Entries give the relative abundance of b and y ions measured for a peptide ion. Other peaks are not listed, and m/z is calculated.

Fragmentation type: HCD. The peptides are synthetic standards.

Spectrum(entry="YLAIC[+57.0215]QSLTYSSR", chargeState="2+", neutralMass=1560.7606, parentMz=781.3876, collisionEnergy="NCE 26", peakList=[
    (175.12, 9, "y1"),
    (277.15, 50, "b2"),
    (348.19, 69, "b3"),
    (349.18, 24, "y3"),
    (461.28, 7, "b4"),
    (512.25, 12, "y4"),
    (551.25, 16, "y9 2+"),
    (607.80, 17, "y10 2+"),
    (613.29, 16, "y5"),
    (726.38, 12, "y6"),
    (813.41, 38, "y7"),
    (941.47, 51, "y8"),
    (1101.50, 100, "y9"),
    (1214.58, 25, "y10"),
    (1285.62, 27, "y11")
])

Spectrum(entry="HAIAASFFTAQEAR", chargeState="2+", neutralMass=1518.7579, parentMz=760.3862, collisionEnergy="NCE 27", peakList=[
    (175.12, 11, "y1"),
    (209.10, 96, "b2"),
    (246.16, 25, "y2"),
    (322.19, 42, "b3"),
    (393.22, 21, "b4"),
    (464.26, 18, "b5"),
    (551.29, 4, "b6"),
    (675.34, 10, "y6"),
    (822.41, 16, "y7"),
    (969.48, 17, "y8"),
    (1017.52, 6, "b10"),
    (1056.51, 44, "y9"),
    (1127.55, 40, "y10"),
    (1145.57, 18, "b11"),
    (1198.59, 87, "y11"),
    (1311.67, 100, "y12"),
    (1382.71, 27, "y13")
])

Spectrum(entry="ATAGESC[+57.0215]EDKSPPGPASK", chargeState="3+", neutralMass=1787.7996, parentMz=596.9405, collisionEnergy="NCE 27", peakList=[
    (147.11, 1, "y1"),
    (173.09, 25, "b2"),
    (234.14, 1, "y2"),
    (244.13, 1, "b3"),
    (301.15, 1, "b4"),
    (327.18, 5, "y7 2+"),
    (370.70, 1, "y8 2+"),
    (402.23, 1, "y4"),
    (430.19, 1, "b5"),
    (434.75, 1, "y9 2+"),
    (459.26, 1, "y5"),
    (492.26, 1, "y10 2+"),
    (556.31, 6, "y6"),
    (556.78, 1, "y11 2+"),
    (568.73, 1, "b11 2+"),
    (636.80, 3, "y12 2+"),
    (653.36, 9, "y7"),
    (680.31, 14, "y13 2+"),
    (740.39, 3, "y8"),
    (744.84, 6, "y14 2+"),
    (773.35, 48, "y15 2+"),
    (808.86, 100, "y16 2+"),
    (859.39, 5, "y17 2+"),
    (868.49, 1, "y9"),
    (983.52, 1, "y10"),
    (1136.45, 1, "b11")
])

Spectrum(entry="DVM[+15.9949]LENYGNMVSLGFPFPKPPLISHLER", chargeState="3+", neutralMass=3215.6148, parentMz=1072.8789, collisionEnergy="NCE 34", peakList=[
    (175.12, 24, "y1"),
    (215.10, 31, "b2"),
    (362.14, 100, "b3"),
    (475.22, 14, "b4"),
    (531.31, 39, "y9 2+"),
    (554.30, 7, "y4"),
    (604.26, 11, "b5"),
    (641.34, 15, "y5"),
    (643.88, 13, "y11 2+"),
    (754.42, 6, "y6"),
    (765.94, 15, "y13 2+"),
    (867.99, 12, "y15 2+"),
    (964.56, 11, "y8"),
    (968.05, 16, "y17 2+"),
    (1017.58, 9, "y18 2+"),
    (1061.61, 82, "y9"),
    (1083.10, 8, "y19 2+"),
    (1168.63, 19, "y21 2+"),
    (1286.76, 50, "y11"),
    (1307.19, 9, "y23 2+"),
    (1371.71, 7, "y24 2+"),
    (1428.25, 6, "y25 2+"),
    (1530.88, 48, "y13"),
    (1734.97, 10, "y15"),
    (1935.09, 7, "y17")
])

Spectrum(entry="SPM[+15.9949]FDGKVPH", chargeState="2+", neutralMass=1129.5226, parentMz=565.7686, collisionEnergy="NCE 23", peakList=[
    (156.08, 100, "y1"),
    (185.09, 10, "b2"),
    (253.13, 81, "y2"),
    (332.13, 5, "b3"),
    (352.20, 13, "y3"),
    (473.73, 51, "y8 2+"),
    (522.25, 51, "y9 2+"),
    (537.31, 12, "y5"),
    (594.22, 11, "b5"),
    (652.34, 16, "y6"),
    (779.34, 14, "b7"),
    (799.41, 27, "y7"),
    (878.41, 56, "b8"),
    (946.45, 17, "y8")
])

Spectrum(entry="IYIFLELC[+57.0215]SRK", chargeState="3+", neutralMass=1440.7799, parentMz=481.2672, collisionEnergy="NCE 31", peakList=[
    (147.11, 7, "y1"),
    (277.15, 69, "b2"),
    (390.24, 10, "b3"),
    (390.25, 10, "y3"),
    (396.71, 11, "y6 2+"),
    (453.25, 37, "y7 2+"),
    (526.78, 92, "y8 2+"),
    (550.28, 34, "y4"),
    (583.32, 100, "y9 2+"),
    (663.36, 44, "y5"),
    (664.86, 68, "y10 2+"),
    (792.40, 60, "y6"),
    (905.49, 55, "y7"),
    (1052.55, 37, "b8"),
    (1052.56, 37, "y8")
])

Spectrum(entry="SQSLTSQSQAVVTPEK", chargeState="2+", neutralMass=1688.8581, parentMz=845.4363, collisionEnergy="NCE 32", peakList=[
    (147.11, 9, "y1"),
    (216.10, 73, "b2"),
    (276.16, 9, "y2"),
    (303.13, 42, "b3"),
    (373.21, 100, "y3"),
    (416.21, 4, "b4"),
    (474.26, 95, "y4"),
    (517.26, 12, "b5"),
    (573.32, 31, "y5"),
    (604.29, 3, "b6"),
    (672.39, 13, "y6"),
    (732.35, 3, "b7"),
    (743.43, 18, "y7"),
    (819.38, 2, "b8"),
    (871.49, 10, "y8"),
    (958.52, 38, "y9"),
    (1018.48, 3, "b10"),
    (1086.58, 15, "y10"),
    (1117.55, 1, "b11"),
    (1173.61, 44, "y11"),
    (1274.66, 49, "y12"),
    (1387.74, 10, "y13"),
    (1474.77, 20, "y14")
])

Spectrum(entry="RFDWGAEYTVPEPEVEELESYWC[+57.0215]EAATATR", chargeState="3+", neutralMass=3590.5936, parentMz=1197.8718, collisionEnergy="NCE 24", peakList=[
    (175.12, 9, "y1"),
    (276.17, 7, "y2"),
    (347.20, 15, "y3"),
    (448.25, 20, "y4"),
    (519.29, 14, "y5"),
    (590.33, 7, "y6"),
    (719.37, 8, "y7"),
    (733.34, 7, "b6"),
    (879.40, 31, "y8"),
    (953.44, 8, "b16 2+"),
    (1017.96, 7, "b17 2+"),
    (1025.45, 10, "b8"),
    (1065.48, 53, "y9"),
    (1070.98, 19, "y18 2+"),
    (1074.50, 10, "b18 2+"),
    (1126.50, 11, "b9"),
    (1184.03, 74, "y20 2+"),
    (1225.56, 100, "b10"),
    (1228.54, 24, "y10"),
    (1233.56, 11, "y21 2+"),
    (1315.57, 31, "y11"),
    (1444.62, 18, "y12"),
    (1451.66, 20, "b12")
])

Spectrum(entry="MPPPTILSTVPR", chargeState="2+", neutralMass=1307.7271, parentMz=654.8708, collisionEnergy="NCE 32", peakList=[
    (175.12, 15, "y1"),
    (229.10, 14, "b2"),
    (272.17, 4, "y2"),
    (326.15, 19, "b3"),
    (472.29, 4, "y4"),
    (492.30, 16, "y9 2+"),
    (540.82, 98, "y10 2+"),
    (559.32, 8, "y5"),
    (589.35, 60, "y11 2+"),
    (672.40, 14, "y6"),
    (785.49, 8, "y7"),
    (886.54, 8, "y8"),
    (983.59, 35, "y9"),
    (1080.64, 100, "y10")
])

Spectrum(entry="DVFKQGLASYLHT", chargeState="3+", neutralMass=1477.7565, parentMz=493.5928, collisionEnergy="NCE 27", peakList=[
    (120.07, 12, "y1"),
    (215.10, 43, "b2"),
    (257.12, 35, "y2"),
    (267.14, 6, "y4 2+"),
    (310.66, 7, "y5 2+"),
    (338.18, 2, "b6 2+"),
    (346.17, 7, "y6 2+"),
    (362.17, 6, "b3"),
    (370.21, 23, "y3"),
    (394.72, 4, "b7 2+"),
    (490.27, 2, "b4"),
    (533.27, 22, "y4"),
    (559.30, 26, "y10 2+"),
    (620.30, 54, "y5"),
    (632.84, 100, "y11 2+"),
    (675.35, 41, "b6"),
    (691.34, 60, "y6"),
    (788.43, 16, "b7"),
    (861.45, 17, "y8"),
    (989.51, 12, "y9")
])

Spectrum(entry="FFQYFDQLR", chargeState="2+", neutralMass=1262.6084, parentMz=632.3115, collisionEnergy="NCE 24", peakList=[
    (175.12, 7, "y1"),
    (288.20, 7, "y2"),
    (295.14, 41, "b2"),
    (339.68, 5, "y5 2+"),
    (416.26, 11, "y3"),
    (421.21, 1, "y6 2+"),
    (423.20, 38, "b3"),
    (485.24, 23, "y7 2+"),
    (531.29, 25, "y4"),
    (558.78, 13, "y8 2+"),
    (586.27, 8, "b4"),
    (678.36, 53, "y5"),
    (733.33, 2, "b5"),
    (841.42, 100, "y6"),
    (848.36, 1, "b6"),
    (969.48, 68, "y7"),
    (976.42, 1, "b7"),
    (1089.50, 1, "b8"),
    (1116.55, 5, "y8")
])

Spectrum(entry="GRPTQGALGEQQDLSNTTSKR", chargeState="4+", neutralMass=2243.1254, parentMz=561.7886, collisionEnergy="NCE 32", peakList=[
    (175.12, 15, "y1"),
    (214.13, 6, "b2"),
    (299.16, 17, "b6 2+"),
    (334.68, 30, "b7 2+"),
    (390.25, 14, "y3"),
    (391.22, 12, "b8 2+"),
    (397.21, 14, "y7 2+"),
    (419.73, 7, "b9 2+"),
    (453.75, 6, "y8 2+"),
    (511.27, 17, "y9 2+"),
    (540.29, 14, "b5"),
    (575.30, 18, "y10 2+"),
    (592.34, 10, "y5"),
    (597.31, 45, "b6"),
    (639.33, 21, "y11 2+"),
    (668.35, 76, "b7"),
    (703.85, 11, "y12 2+"),
    (706.38, 9, "y6"),
    (732.36, 100, "y13 2+"),
    (781.43, 16, "b8"),
    (788.90, 34, "y14 2+"),
    (793.42, 31, "y7"),
    (838.45, 8, "b9"),
    (906.50, 13, "y8"),
    (1021.53, 18, "y9")
])

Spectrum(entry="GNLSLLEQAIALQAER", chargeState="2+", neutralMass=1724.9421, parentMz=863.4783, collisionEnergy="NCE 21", peakList=[
    (172.07, 7, "b2"),
    (175.12, 12, "y1"),
    (285.16, 11, "b3"),
    (304.16, 15, "y2"),
    (372.19, 13, "b4"),
    (375.20, 41, "y3"),
    (485.27, 18, "b5"),
    (503.26, 69, "y4"),
    (564.80, 1, "y10 2+"),
    (598.36, 24, "b6"),
    (616.34, 56, "y5"),
    (621.35, 1, "y11 2+"),
    (677.89, 3, "y12 2+"),
    (687.38, 100, "y6"),
    (721.40, 7, "y13 2+"),
    (727.40, 17, "b7"),
    (777.95, 7, "y14 2+"),
    (800.46, 53, "y7"),
    (855.46, 25, "b8"),
    (871.50, 45, "y8"),
    (926.49, 25, "b9"),
    (999.56, 42, "y9"),
    (1039.58, 31, "b10"),
    (1110.62, 23, "b11"),
    (1128.60, 58, "y10"),
    (1223.70, 21, "b12"),
    (1241.68, 37, "y11"),
    (1351.76, 9, "b13"),
    (1354.77, 10, "y12"),
    (1422.80, 4, "b14"),
    (1441.80, 8, "y13"),
    (1551.84, 3, "b15"),
    (1554.89, 1, "y14")
])